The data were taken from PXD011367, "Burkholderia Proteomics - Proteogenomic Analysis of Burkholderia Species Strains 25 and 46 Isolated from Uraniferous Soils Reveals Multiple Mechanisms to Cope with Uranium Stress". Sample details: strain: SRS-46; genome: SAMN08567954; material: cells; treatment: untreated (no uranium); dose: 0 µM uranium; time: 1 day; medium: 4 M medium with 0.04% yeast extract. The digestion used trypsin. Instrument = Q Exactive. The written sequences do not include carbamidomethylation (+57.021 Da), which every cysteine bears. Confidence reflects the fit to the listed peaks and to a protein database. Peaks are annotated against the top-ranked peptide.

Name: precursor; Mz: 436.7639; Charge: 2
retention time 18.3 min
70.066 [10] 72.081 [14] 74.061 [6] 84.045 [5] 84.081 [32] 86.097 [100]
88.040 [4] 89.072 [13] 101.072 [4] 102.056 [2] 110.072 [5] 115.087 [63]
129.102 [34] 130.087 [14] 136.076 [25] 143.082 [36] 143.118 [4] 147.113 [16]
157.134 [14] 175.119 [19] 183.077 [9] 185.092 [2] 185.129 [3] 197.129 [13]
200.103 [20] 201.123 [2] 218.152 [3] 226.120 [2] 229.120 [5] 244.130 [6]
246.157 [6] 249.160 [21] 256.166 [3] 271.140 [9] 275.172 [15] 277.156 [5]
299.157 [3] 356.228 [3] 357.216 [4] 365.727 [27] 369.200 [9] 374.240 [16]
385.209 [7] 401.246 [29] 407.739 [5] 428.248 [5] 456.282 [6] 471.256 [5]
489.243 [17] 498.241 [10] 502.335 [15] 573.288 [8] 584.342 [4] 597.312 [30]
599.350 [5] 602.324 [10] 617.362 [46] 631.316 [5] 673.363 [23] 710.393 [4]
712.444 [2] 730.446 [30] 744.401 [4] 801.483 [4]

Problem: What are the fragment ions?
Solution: 147.11 -> y1; 218.15 -> y2; 275.17 -> y3; 374.24 -> y4; 502.34 -> y5; 617.36 -> y6; 730.45 -> y7; 365.73 -> y7^2+; 801.48 -> y8; 401.25 -> y8^2+; 143.08 -> b2; 256.17 -> b3; 129.10 -> y1-H2O; 130.09 -> y1-NH3; 201.12 -> y2-NH3; 356.23 -> y4-H2O; 357.22 -> y4-NH3; 599.35 -> y6-H2O; 115.09 -> a2; 428.25 -> precursor-NH3^2+; 157.13 -> internal AL-CO; 185.13 -> internal AL; 229.12 -> internal LD; 244.13 -> internal DK; 456.28 -> internal LDKV; 72.08 -> immonium V; 84.08 -> immonium K-NH3; 86.10 -> immonium L/I; 88.04 -> immonium D

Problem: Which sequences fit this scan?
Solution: AALDKVGAK, secure, 99%

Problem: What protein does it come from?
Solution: Probable sugar-binding periplasmic protein (NCTC10661_04496, A0AAE8NH00, Burkholderia cepacia), residues 149 to 157; number of other genes with the same peptide: 15.